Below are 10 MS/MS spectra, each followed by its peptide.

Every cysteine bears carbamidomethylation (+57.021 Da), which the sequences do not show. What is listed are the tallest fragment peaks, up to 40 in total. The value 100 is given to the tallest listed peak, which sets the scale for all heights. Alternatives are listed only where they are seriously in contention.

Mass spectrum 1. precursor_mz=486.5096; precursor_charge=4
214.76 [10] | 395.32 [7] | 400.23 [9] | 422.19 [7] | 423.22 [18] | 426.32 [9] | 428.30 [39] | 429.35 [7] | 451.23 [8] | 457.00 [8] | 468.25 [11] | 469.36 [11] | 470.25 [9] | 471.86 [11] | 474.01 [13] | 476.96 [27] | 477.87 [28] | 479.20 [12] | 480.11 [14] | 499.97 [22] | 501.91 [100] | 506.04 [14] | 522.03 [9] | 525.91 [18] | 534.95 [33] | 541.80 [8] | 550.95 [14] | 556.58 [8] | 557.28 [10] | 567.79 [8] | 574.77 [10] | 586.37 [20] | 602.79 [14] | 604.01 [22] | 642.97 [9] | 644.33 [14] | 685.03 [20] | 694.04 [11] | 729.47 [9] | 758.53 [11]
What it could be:
1) KAAADTTLASATANVEPVGR 90%
Error: -1.4 ppm
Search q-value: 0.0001
From protein: Guanine nucleotide-binding protein subunit beta (CGI_10019080, K1PWZ3)
Location: 24-43
Species: Magallana gigas
Observed mass: 1942.009 Da
Order not fixed by the main ion series: K1-T7, S10-A11, T12-N14, P17-R20
Fragment annotation: {"214.76": "y4++", "422.19": "b9++", "428.30": "y4+", "429.35": "y4+ isotope", "471.86": "y9++", "541.80": "y11-H2O++", "550.95": "y11++", "557.28": "y5+", "586.37": "y12++", "642.97": "y13++", "644.33": "b14++", "694.04": "b15++", "758.53": "b16++"}

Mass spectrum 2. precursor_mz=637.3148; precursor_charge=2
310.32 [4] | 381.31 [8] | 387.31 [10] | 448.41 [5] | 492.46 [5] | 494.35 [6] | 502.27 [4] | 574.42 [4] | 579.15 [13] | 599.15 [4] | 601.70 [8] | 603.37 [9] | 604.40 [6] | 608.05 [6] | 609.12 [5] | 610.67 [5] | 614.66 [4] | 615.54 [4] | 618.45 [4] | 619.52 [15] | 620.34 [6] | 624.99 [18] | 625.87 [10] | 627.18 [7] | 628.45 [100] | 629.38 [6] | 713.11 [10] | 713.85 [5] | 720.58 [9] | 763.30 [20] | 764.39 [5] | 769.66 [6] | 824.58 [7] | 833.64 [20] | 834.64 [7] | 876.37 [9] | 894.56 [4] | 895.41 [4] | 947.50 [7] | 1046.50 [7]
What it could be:
1) QVVALCTDPDR 99%
Error: +1.4 ppm
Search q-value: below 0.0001
Observed mass: 1272.615 Da
Order not fixed by the main ion series: Q1-V2, P9-R11
Fragment annotation: {"310.32": "b3-NH3+", "381.31": "b4-NH3+", "387.31": "y3+", "494.35": "b5-NH3+", "502.27": "y4+", "603.37": "y5+", "628.45": "p-H2O++", "763.30": "y6+", "764.39": "y6+ isotope", "876.37": "y7+", "947.50": "y8+", "1046.50": "y9+"}

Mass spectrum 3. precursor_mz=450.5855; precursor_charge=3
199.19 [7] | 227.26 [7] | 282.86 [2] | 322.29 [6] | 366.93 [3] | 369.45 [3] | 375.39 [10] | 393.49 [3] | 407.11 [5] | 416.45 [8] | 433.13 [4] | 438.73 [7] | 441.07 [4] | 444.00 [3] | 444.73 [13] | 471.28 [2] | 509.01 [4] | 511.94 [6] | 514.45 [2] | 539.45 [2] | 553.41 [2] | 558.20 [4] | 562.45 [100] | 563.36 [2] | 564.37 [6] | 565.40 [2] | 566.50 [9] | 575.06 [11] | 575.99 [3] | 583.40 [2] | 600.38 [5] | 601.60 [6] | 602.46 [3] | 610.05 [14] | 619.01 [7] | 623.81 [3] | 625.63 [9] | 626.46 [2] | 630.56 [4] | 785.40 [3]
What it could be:
1) ILTSADFADKIR 99%
Error: -0.3 ppm
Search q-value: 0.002
Observed mass: 1348.735 Da
Order not fixed by the main ion series: S4-D6, F7-D9, K10-R12
Fragment annotation: {"227.26": "b2+", "416.45": "y3+", "444.73": "p-H2O+++", "511.94": "y9++", "514.45": "y4-NH3+", "562.45": "y10++", "601.60": "b6+", "610.05": "y11-H2O++", "619.01": "y11++"}

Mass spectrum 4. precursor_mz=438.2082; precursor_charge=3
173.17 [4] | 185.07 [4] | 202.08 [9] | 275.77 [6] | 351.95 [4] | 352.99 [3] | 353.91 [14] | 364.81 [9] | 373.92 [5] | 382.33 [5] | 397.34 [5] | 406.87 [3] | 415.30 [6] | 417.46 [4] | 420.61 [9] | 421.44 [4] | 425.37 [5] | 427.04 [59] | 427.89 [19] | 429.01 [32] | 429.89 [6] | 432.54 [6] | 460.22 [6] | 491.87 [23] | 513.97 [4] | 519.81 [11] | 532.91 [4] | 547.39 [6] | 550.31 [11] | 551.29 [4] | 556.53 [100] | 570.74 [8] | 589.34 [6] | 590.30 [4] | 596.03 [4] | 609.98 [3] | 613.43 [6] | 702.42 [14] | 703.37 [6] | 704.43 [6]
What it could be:
1) SNEEFRPFMR 99%
Error: -0.2 ppm
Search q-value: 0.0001
Observed mass: 1311.603 Da
Order not fixed by the main ion series: P7-R10
Fragment annotation: {"185.07": "b2-NH3+", "202.08": "b2+", "353.91": "y5++", "382.33": "b6++", "427.04": "y6++", "460.22": "b4+", "491.87": "y7++", "550.31": "y4+", "551.29": "y4+ isotope", "556.53": "y8++", "613.43": "y9++"}

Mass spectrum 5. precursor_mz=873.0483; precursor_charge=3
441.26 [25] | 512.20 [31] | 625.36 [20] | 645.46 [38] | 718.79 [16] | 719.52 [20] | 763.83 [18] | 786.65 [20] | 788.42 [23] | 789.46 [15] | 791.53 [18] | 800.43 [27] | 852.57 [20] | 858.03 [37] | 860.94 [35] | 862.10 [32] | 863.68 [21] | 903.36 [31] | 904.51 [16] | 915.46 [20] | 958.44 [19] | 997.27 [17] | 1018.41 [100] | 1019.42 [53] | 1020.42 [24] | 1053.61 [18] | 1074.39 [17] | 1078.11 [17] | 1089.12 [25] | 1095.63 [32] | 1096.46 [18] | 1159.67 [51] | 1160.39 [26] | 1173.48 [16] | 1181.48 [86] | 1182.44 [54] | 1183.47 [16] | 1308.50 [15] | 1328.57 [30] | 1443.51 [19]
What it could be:
1) WLKPTGDCDTDFYDDYLAYMK 99%
Error: +1.6 ppm
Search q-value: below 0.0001
From protein: Glutamate receptor U1 (CGI_10023578, K1R0W8)
Location: 368-388
Species: Magallana gigas
Observed mass: 2616.123 Da
Order not fixed by the main ion series: W1-L2, P4-C8, D9-T10, Y19-K21
Fragment annotation: {"441.26": "y3+", "512.20": "y4+", "625.36": "y5+", "645.46": "b11++", "718.79": "b12++", "763.83": "y12-H2O++", "788.42": "y6+", "789.46": "y6+ isotope", "791.53": "b13-H2O++", "800.43": "b13++", "858.03": "b14++", "903.36": "y7+", "904.51": "y7+ isotope", "915.46": "b15++", "958.44": "b8+", "997.27": "b16++", "1018.41": "y8+", "1019.42": "y8+ isotope", "1053.61": "b17++", "1089.12": "b18++", "1095.63": "y18++", "1159.67": "y19++", "1181.48": "y9+", "1182.44": "y9+ isotope", "1328.57": "y10+", "1443.51": "y11+"}

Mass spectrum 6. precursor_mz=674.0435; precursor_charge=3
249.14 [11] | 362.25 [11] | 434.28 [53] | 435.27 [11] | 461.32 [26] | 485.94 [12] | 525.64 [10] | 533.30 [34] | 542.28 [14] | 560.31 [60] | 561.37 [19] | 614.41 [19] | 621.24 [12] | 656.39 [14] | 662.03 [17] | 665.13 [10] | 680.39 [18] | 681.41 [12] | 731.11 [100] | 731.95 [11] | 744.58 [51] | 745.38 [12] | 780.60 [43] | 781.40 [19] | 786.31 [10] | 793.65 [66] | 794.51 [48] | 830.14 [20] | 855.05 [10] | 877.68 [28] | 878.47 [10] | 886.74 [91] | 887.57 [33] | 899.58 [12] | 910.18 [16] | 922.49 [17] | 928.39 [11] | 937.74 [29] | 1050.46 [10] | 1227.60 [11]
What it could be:
1) TFLVVPELAQELFVWTK 99%
Error: +0.3 ppm
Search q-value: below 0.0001
Observed mass: 2019.109 Da
Order not fixed by the main ion series: T1-F2, P6-L8, W15-T16
Fragment annotation: {"249.14": "b2+", "362.25": "b3+", "434.28": "y3+", "435.27": "y3+ isotope", "461.32": "b4+", "485.94": "b9++", "525.64": "y8++", "533.30": "y4+", "542.28": "b5-H2O+", "560.31": "b5+", "614.41": "b11++", "662.03": "b12-H2O++", "680.39": "y5+", "731.11": "y12++", "744.58": "b13++", "780.60": "y13++", "793.65": "y6+ or b14++", "830.14": "y14++", "877.68": "y15-H2O++", "886.74": "y15++", "899.58": "b8+", "922.49": "y7+", "937.74": "b16++", "1050.46": "y8+", "1227.60": "b11+"}

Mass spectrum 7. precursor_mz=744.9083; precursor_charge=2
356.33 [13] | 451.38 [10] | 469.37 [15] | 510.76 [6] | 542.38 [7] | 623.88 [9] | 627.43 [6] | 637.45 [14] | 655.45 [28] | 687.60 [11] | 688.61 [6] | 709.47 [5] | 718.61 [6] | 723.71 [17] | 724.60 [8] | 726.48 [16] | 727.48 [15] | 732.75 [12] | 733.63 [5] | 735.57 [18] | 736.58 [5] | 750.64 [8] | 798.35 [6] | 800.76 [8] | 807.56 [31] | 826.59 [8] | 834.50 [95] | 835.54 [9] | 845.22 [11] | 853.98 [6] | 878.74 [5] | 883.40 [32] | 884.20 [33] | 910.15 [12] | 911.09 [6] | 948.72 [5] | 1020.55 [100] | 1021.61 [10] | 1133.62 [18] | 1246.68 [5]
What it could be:
1) EILIWPSNFEIK 90%
Error: -0.2 ppm
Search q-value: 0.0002
From protein: Uncharacterized protein C1orf93-like protein (CGI_10011434, K1R8G0)
Location: 63-74
Species: Magallana gigas
Observed mass: 1487.802 Da
Order not fixed by the main ion series: E1-I2, P6-K12
Fragment annotation: {"356.33": "b3+", "451.38": "b4-H2O+", "469.37": "b4+", "510.76": "y8++", "623.88": "y10++", "627.43": "a5+", "637.45": "b5-H2O+", "655.45": "b5+", "834.50": "y7+", "835.54": "y7+ isotope", "1020.55": "y8+", "1021.61": "y8+ isotope", "1133.62": "y9+", "1246.68": "y10+"}

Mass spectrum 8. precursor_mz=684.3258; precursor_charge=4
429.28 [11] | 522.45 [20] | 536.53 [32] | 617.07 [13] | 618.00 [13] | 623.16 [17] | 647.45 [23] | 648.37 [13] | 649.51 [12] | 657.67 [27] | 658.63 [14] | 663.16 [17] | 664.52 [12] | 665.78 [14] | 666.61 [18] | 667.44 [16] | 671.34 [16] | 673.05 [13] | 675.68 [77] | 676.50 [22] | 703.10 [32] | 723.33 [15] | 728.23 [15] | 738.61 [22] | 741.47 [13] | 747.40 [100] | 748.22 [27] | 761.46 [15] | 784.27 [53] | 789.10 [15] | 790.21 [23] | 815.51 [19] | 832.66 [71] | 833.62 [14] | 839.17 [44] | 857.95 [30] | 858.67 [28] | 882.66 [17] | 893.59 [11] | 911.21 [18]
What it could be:
1) YGFQGPNHAVSTACTTGLHAVGDAFR 99%
Error: +0.8 ppm
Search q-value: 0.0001
Observed mass: 2733.274 Da
Order not fixed by the main ion series: F3-V10, C14-A20, V21-R26
Fragment annotation: {"536.53": "b10++", "664.52": "y6+", "665.78": "b13++", "703.10": "y13++", "738.61": "y14++", "747.40": "y22+++ or b7-NH3+", "789.10": "y15++", "832.66": "y16++", "839.17": "y24+++", "857.95": "y25+++"}

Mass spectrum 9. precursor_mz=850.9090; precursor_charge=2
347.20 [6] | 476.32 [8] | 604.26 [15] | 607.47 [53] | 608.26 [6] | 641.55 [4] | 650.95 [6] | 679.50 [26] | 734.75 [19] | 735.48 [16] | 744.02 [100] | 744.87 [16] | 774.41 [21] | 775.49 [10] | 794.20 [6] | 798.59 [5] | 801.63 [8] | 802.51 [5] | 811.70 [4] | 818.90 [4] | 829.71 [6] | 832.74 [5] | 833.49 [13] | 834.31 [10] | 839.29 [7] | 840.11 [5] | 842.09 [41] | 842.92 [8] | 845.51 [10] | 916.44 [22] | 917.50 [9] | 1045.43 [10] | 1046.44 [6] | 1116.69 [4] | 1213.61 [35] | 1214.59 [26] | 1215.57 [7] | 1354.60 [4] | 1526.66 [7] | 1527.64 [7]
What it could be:
1) VDEGSPAEAAGLKEGDR 99%
Error: +1.3 ppm
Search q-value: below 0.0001
Observed mass: 1699.803 Da
Order not fixed by the main ion series: G11-L12, G15-D16
Fragment annotation: {"347.20": "y3+", "476.32": "y4+", "604.26": "y5+", "607.47": "y12++", "650.95": "y13++", "679.50": "y14++", "734.75": "y15-H2O++", "744.02": "y15++", "774.41": "y7+", "775.49": "y7+ isotope", "801.63": "y16++", "839.29": "b9-NH3+", "842.09": "p-H2O++", "845.51": "y8+", "916.44": "y9+", "917.50": "y9+ isotope", "1045.43": "y10+", "1046.44": "y10+ isotope", "1116.69": "y11+", "1213.61": "y12+", "1214.59": "y12+ isotope", "1354.60": "b14+", "1526.66": "b16+", "1527.64": "b16+ isotope"}

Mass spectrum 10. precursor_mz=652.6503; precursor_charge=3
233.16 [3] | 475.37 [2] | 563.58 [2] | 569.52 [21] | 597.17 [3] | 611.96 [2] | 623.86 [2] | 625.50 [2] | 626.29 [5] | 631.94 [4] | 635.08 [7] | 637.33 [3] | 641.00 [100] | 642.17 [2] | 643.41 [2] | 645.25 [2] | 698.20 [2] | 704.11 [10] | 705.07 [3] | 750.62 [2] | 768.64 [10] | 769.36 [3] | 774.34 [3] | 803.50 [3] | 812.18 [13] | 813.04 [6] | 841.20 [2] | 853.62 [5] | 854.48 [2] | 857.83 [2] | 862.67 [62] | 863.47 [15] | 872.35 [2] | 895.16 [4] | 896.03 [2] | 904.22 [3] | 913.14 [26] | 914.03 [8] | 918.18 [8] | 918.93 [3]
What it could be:
1) MTTSEIAAMLSTMLYHR 90%
Error: -1.2 ppm
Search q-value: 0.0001
Observed mass: 1954.929 Da
Order not fixed by the main ion series: I6-A7, A8-L14, Y15-R17
Fragment annotation: {"233.16": "b2+", "475.37": "y3+", "611.96": "y10++", "645.25": "b6-H2O+", "704.11": "y12++", "768.64": "y13++", "812.18": "y14++", "862.67": "y15++", "913.14": "y16++"}

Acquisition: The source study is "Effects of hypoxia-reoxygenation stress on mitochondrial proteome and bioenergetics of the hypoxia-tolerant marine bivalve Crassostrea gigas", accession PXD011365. Species of origin: Magallana gigas. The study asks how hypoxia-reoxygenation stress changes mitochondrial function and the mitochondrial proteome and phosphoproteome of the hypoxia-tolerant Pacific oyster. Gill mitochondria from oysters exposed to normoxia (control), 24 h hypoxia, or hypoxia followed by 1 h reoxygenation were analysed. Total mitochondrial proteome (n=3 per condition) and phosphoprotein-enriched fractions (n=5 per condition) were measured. Protein digestion was performed with trypsin. Fragments were measured at unit resolution, so match them within 0.5 m/z.